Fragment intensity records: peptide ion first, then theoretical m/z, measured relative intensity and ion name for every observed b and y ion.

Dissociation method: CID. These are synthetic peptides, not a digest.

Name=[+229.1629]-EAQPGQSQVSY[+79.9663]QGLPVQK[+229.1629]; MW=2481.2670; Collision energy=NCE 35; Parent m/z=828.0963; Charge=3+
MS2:
350.731 | 13 = y(4)^2
359.213 | 2 = b(1)
376.276 | 8 = y(1)
407.273 | 2 = y(5)^2
430.250 | 3 = b(2)
499.813 | 2 = y(7)^2
504.334 | 10 = y(2)
558.308 | 34 = b(3)
603.403 | 3 = y(3)
621.328 | 3 = y(8)^2
655.361 | 1 = b(4)
664.844 | 7 = y(9)^2
700.456 | 100 = y(4)
712.383 | 2 = b(5)
714.378 | 3 = y(10)^2
778.408 | 3 = y(11)^2
813.540 | 6 = y(5)
840.441 | 6 = b(6)
870.561 | 13 = y(6)
927.473 | 3 = b(7)
962.990 | 4 = y(15)^2
998.620 | 4 = y(7)
1055.532 | 11 = b(8)
1154.600 | 14 = b(9)
1241.649 | 3 = y(8)
1328.681 | 2 = y(9)
1484.662 | 3 = b(11)
1782.826 | 5 = b(14)

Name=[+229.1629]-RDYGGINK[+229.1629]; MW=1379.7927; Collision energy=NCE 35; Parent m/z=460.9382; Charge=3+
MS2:
188.642 | 2 = y(1)^2
193.639 | 5 = b(1)^2
245.663 | 1 = y(2)^2
251.153 | 23 = b(2)^2
302.205 | 1 = y(3)^2
330.716 | 5 = y(4)^2
332.684 | 4 = b(3)^2
359.226 | 5 = y(5)^2
361.195 | 10 = b(4)^2
376.276 | 39 = y(1)
386.271 | 2 = b(1)
389.706 | 15 = b(5)^2
440.758 | 100 = y(6)^2
446.248 | 36 = b(6)^2
490.319 | 45 = y(2)
498.272 | 2 = y(7)^2
501.298 | 9 = b(2)
503.269 | 29 = b(7)^2
603.403 | 21 = y(3)
660.424 | 6 = y(4)
717.446 | 2 = y(5)
721.383 | 1 = b(4)
778.405 | 4 = b(5)
880.509 | 9 = y(6)
891.489 | 2 = b(6)
1005.531 | 1 = b(7)

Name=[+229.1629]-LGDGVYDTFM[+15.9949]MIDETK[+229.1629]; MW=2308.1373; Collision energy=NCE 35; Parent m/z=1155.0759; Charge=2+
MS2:
376.276 | 30 = y(1)
477.323 | 10 = y(2)
515.303 | 90 = b(3)
606.366 | 40 = y(3)
671.393 | 20 = b(5)
721.393 | 20 = y(4)
834.456 | 20 = b(6)
949.483 | 100 = b(7)
965.518 | 20 = y(6)
1112.553 | 10 = y(7)
1360.669 | 40 = y(9)
1475.675 | 10 = b(11)
1703.786 | 20 = b(13)
1794.849 | 30 = y(13)